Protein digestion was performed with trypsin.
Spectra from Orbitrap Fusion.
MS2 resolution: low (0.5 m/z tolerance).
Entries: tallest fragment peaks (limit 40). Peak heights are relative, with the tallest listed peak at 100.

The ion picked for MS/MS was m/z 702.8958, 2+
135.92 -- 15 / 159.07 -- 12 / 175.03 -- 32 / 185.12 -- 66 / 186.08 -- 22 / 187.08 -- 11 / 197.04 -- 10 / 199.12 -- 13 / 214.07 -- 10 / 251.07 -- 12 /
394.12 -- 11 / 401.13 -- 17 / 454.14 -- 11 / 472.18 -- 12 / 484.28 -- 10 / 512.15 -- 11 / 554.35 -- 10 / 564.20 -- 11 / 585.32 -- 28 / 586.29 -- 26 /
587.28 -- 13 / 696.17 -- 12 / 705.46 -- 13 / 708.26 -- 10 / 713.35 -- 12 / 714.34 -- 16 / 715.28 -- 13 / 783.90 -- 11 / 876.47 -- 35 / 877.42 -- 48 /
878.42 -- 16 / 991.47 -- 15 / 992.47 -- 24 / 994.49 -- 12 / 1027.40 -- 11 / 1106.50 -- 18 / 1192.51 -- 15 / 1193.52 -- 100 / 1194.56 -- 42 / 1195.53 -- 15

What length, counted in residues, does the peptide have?
12 residues long.

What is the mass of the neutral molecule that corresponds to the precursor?
In daltons, 1403.777, from (m/z − 1.00728) × 2.

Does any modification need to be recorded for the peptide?
None to report.

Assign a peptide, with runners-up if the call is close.
* VISNDYQLAILR	0.99

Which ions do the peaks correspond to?
- 175.03: y1 +R
- 401.13: y3 +IL
- 472.18: y4 +A
- 585.32: y5 +L
- 713.35: y6 +Q
- 876.47: y7 +Y
- 991.47: y8 +D
- 1192.51: y10 +SN
- 454.14: y4-H2O
- 512.15: b5-NH3
- 185.12: a2
- 135.92: Y immonium

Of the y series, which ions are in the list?
y1, y3, y4, y5, y6, y7, y8 and y10.

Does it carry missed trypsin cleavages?
Missed cleavages: none.

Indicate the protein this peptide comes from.
Methylglyoxal synthase (mgsA, Q10YJ6), residues 67 to 78.

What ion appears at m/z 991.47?
It is y8 at m/z 991.47: the last 8 residues (DYQLAILR), charge 1+.